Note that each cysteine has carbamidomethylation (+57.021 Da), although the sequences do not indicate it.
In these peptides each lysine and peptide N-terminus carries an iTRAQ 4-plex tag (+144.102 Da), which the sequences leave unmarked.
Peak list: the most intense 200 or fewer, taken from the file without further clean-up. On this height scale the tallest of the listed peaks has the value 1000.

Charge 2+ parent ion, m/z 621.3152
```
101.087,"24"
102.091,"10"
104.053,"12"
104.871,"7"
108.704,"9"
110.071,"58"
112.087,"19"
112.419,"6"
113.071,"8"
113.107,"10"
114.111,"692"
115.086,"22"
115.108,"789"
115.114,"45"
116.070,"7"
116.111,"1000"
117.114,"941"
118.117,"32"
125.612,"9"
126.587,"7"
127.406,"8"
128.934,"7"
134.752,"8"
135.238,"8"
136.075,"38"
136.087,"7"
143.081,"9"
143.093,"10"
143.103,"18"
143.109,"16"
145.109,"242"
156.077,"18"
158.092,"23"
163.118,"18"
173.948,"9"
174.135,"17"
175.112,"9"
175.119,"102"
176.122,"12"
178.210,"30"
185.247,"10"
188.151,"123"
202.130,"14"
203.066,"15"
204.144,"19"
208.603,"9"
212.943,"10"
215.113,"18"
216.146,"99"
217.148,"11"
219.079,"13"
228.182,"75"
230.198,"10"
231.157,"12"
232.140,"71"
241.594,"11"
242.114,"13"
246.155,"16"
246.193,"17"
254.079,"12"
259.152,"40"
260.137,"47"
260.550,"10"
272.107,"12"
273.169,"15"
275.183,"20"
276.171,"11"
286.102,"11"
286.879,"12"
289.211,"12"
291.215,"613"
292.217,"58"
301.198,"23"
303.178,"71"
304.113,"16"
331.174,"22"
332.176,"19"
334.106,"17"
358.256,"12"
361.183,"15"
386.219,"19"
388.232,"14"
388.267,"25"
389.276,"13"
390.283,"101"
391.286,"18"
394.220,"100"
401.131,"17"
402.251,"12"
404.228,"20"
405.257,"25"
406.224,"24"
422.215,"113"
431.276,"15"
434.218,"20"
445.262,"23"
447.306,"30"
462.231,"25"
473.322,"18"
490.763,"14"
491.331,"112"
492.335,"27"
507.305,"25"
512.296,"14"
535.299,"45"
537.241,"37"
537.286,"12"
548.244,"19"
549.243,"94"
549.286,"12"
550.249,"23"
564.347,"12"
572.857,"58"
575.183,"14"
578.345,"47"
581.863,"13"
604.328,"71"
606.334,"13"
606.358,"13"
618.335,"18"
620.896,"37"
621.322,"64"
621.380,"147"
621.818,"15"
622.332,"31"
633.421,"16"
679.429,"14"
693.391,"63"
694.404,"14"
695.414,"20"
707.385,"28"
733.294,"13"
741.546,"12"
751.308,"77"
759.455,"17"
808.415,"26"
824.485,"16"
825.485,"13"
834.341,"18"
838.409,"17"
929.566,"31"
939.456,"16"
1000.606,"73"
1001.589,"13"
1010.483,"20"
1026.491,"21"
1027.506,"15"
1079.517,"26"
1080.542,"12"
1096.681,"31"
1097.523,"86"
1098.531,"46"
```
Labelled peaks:
m/z 291.215: y1
m/z 390.283: y2
m/z 491.331: y3
m/z 606.358: y4
m/z 693.391: y5
m/z 808.415: y6
m/z 939.456: y7
m/z 1026.491: y8
m/z 216.146: b1
m/z 303.178: b2
m/z 434.218: b3
m/z 549.243: b4
m/z 751.308: b6
m/z 473.322: y3-18
m/z 733.294: b6-18
m/z 834.341: b7-18
m/z 188.151: a1
m/z 275.183: a2
m/z 406.224: a3
m/z 621.322: precursor^2
m/z 286.102: internal SDT-18
m/z 304.113: internal SDT
m/z 334.106: internal SMD
m/z 104.053: imm M
m/z 145.109: whole tag
m/z 114.111: reporter ion
m/z 115.108: reporter ion
m/z 115.114: reporter ion
m/z 116.111: reporter ion
m/z 117.114: reporter ion
m/z 118.117: reporter ion 13C
m/z 217.148: b1 13C
m/z 292.217: y1 13C
m/z 391.286: y2 13C
m/z 492.335: y3 13C
m/z 550.249: b4 13C
m/z 621.818: precursor^2 13C
Sequence: ASMDSDTVK
Probability correct: 99%
Bond coverage: 8 of 8
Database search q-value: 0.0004
Protein: Predicted gene, 57848 (Tsc22d4, Q3U1U6)
Protein positions: 345-353
Residues the ladder does not order: none

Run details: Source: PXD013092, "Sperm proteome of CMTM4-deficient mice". Source organism: Mus musculus. Conditions of this sample: material: sperm; itraq mix: Cmtm4 knockout and wild type. Proteolytic enzyme: trypsin. These spectra were measured on Q Exactive.